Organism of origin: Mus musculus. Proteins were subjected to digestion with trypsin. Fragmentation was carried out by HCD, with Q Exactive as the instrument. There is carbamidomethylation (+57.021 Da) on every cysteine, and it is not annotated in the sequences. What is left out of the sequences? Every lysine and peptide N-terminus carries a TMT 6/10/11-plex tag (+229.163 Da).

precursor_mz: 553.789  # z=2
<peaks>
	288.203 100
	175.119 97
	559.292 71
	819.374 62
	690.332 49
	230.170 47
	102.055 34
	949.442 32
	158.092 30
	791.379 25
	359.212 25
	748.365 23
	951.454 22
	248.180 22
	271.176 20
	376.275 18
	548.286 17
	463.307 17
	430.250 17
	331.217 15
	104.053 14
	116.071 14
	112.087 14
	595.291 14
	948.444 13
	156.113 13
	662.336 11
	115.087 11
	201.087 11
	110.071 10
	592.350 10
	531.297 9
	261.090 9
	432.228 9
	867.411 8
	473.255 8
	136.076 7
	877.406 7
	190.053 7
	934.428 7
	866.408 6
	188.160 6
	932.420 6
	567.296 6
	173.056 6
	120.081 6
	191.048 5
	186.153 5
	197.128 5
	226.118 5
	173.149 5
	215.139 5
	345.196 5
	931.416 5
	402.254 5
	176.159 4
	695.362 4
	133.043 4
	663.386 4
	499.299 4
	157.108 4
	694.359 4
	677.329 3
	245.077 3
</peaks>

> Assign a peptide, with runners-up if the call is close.
EAEMELR (very high)

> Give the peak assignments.
  288.203 y2
  175.119 y1
  559.292 b3
  819.374 b5
  690.332 b4
  230.170 whole tag
  102.055 immonium E
  158.092 y1-NH3
  791.379 a5
  359.212 b1
  748.365 y6
  271.176 y2-NH3
  548.286 y4
  430.250 b2
  331.217 a1
  104.053 immonium M
  112.087 immonium R-NH3
  662.336 a4
  201.087 internal AE
  531.297 a3
  261.090 internal EM
  402.254 a2
  157.108 y1-H2O
  677.329 y5

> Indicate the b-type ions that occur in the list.
b1, b2, b3, b4 and b5.

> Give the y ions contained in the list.
y1, y2, y4, y5 and y6.